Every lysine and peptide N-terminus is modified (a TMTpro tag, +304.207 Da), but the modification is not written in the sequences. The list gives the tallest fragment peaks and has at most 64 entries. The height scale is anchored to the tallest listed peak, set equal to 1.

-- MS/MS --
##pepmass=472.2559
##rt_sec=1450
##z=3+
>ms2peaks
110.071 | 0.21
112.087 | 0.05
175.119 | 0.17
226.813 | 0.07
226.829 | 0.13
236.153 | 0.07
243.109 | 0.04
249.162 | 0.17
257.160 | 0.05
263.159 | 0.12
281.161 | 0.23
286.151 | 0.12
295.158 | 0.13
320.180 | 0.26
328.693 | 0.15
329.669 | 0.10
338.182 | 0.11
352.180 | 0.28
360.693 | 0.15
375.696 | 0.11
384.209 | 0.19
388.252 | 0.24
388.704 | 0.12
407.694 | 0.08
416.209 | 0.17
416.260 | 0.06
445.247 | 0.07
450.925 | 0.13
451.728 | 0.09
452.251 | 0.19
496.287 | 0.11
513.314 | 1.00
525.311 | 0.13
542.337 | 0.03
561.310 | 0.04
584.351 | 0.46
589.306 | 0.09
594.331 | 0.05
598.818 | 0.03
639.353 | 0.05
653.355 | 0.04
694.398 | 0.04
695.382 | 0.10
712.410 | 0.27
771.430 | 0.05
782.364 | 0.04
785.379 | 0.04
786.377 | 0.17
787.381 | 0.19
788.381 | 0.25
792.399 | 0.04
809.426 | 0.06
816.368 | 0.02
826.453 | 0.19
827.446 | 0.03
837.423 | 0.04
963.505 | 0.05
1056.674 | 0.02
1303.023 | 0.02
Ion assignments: 175.119 y1 +R, 416.260 y3 +IQ, 513.314 y4 +P, 257.160 y4++, 584.351 y5 +A, 712.410 y6 +Q, 826.453 y7 +N, 963.505 y8 +H, 452.251 b1 +M(+15.99), 589.306 b2 +H, 295.158 b2++, 352.180 b3++ +N, 416.209 b4++ +Q, 451.728 b5++ +A, 286.151 y2-NH3, 496.287 y4-NH3, 695.382 y6-NH3, 809.426 y7-NH3, 525.311 b2-CH4SO, 639.353 b3-CH4SO, 407.694 b4-NH3++, 561.310 a2, 450.925 precursor-CH4SO+++, 243.109 internal NQ, 110.071 immonium H, 112.087 immonium R-NH3
Top candidate: M(+15.99)HNQAPIQR [99%]
PTMs: oxidation on M1 | Formula: C53[13C]7H100N18[15N]2O17S | Mass error: -0.9 ppm | Share of listed intensity explained: 56% | Bond coverage: 7 of 8 | Neutral mass: 1413.746 Da | Stretches of unproven order: I7-Q8

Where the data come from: Proteolysis was carried out with trypsin. Spectra were acquired on Orbitrap Fusion Lumos.